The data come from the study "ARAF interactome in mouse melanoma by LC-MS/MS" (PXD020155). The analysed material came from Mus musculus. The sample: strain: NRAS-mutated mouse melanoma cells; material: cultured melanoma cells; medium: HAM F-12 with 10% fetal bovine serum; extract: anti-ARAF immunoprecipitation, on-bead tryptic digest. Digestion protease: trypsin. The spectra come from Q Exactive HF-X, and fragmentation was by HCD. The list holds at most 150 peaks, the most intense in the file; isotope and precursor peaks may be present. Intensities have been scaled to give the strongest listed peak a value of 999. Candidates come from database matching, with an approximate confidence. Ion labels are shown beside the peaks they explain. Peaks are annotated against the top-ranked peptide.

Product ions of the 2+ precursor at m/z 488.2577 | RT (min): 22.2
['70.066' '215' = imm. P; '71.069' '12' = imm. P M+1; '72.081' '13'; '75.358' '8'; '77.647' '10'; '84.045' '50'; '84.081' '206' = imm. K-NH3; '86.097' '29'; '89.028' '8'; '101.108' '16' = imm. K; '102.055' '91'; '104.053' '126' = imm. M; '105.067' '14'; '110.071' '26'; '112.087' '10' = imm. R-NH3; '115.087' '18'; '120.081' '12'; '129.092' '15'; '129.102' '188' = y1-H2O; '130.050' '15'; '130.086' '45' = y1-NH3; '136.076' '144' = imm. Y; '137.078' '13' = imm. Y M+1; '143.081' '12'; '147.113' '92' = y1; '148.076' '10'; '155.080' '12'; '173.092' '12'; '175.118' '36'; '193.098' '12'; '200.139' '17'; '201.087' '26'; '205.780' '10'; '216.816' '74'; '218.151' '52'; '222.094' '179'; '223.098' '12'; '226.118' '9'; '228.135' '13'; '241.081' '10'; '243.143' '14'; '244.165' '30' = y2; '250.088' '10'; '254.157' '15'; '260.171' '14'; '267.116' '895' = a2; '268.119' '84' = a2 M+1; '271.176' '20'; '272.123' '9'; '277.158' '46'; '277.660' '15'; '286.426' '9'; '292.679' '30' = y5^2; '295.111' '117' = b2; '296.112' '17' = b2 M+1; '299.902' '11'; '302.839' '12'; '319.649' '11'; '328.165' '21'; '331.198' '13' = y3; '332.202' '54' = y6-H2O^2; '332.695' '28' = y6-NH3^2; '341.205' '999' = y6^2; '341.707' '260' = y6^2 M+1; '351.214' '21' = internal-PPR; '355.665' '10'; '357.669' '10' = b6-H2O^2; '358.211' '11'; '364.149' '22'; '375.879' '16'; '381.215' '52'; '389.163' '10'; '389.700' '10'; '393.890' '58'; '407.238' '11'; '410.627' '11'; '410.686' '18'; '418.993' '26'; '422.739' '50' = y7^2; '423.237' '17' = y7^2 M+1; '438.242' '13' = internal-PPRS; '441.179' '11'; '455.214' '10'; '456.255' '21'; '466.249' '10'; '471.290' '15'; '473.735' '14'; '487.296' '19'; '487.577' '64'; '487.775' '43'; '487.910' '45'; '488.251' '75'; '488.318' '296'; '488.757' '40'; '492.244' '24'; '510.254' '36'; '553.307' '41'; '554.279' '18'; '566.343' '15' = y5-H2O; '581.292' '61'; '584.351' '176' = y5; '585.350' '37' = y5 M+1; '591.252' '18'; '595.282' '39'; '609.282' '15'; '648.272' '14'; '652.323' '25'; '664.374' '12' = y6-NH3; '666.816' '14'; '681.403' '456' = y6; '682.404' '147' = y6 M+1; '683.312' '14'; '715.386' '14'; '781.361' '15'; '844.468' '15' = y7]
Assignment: MYPPRSPK, probability 99%
Precursor error: +0.1 ppm
Intensity explained: 67%
Cleavages seen: 6 of 7
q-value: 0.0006
Source protein: Ataxin-2-like protein (Atxn2l, Q7TQH0)
Species: Mus musculus
Residues whose order the peaks leave open: P4-R5